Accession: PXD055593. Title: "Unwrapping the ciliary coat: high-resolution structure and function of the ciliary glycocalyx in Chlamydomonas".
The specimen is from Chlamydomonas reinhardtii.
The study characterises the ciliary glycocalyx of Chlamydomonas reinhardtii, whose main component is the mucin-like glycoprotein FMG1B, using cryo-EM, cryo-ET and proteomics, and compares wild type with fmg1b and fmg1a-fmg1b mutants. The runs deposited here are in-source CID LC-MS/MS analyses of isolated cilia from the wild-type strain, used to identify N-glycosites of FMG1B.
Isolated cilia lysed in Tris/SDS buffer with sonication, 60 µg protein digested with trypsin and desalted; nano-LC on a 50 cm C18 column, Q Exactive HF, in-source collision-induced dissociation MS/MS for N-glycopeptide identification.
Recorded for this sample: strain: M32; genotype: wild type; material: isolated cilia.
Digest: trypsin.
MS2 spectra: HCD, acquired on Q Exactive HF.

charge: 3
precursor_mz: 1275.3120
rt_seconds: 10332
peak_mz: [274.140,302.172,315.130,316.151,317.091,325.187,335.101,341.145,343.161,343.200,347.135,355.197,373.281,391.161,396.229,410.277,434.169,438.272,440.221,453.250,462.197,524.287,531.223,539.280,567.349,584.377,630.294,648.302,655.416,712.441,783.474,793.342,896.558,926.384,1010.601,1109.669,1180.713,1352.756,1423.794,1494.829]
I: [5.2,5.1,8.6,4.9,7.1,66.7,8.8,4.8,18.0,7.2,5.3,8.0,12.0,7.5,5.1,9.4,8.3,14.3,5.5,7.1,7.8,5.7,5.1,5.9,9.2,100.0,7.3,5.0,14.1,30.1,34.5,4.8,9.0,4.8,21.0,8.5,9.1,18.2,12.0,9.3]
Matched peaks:
274.140: TAT internal
302.172: b3
315.130: AAGD internal
316.151: TVD internal
317.091: SSC(+57.02)-H2O internal
325.187: PNL internal
335.101: SSC(+57.02) internal
343.161: VDQ internal
343.200: TQL internal
373.281: y3
391.161: DQF internal
434.169: SSC(+57.02)V internal
438.272: PNLL internal
462.197: DQFA internal
531.223: b5-H2O
567.349: y5-NH3
584.377: y5
630.294: b6-H2O
648.302: b6
655.416: y6
712.441: y7
783.474: y8
896.558: y9
1010.601: y10
1109.669: y11
1180.713: y12
1352.756: y14
1423.794: y15
1494.829: y16
Suggested sequence: TISSC(+57.02)VYDAETQLVTATVDQFAAGDAVNIAGAPNLLK
Confidence: 0.90
Modifications: carbamidomethylation on C5 | Formula: C166H267N43O58S | Calculated monoisotopic mass: 3822.8986 Da | Mass error: +4.1 ppm | Matched intensity: 88% | Backbone bonds with an ion: 14 of 36 | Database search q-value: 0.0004 | Order taken from the database: T1-S3, S4-V6, Y7-F21, G24-D25, P33-N34, L35-K37